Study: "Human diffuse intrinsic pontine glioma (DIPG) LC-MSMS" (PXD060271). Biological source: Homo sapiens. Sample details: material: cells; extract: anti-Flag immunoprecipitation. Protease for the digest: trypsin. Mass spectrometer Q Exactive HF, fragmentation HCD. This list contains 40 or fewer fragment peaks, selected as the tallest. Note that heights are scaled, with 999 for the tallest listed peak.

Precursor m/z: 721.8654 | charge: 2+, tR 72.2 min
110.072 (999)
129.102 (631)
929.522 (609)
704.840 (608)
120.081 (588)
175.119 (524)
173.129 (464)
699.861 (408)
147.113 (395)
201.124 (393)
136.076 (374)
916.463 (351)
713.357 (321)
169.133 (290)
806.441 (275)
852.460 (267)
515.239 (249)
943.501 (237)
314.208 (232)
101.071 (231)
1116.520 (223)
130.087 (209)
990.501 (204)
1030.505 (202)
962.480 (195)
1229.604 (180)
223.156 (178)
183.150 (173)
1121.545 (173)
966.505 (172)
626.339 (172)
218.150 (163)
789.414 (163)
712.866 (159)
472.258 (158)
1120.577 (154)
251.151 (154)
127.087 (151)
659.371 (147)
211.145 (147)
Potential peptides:
  (cam)-RISEQFTAMFR (confidence 65%)
Observed mass: 1441.716 Da
Fragment annotation:
120.081 Imm-F
175.119 y1+
713.357 precursor-NH3++
515.239 y8++
101.071 Imm-Q
1116.520 y9+
990.501 b8+
1229.604 y10+
1121.545 b9+
712.866 precursor-H2O++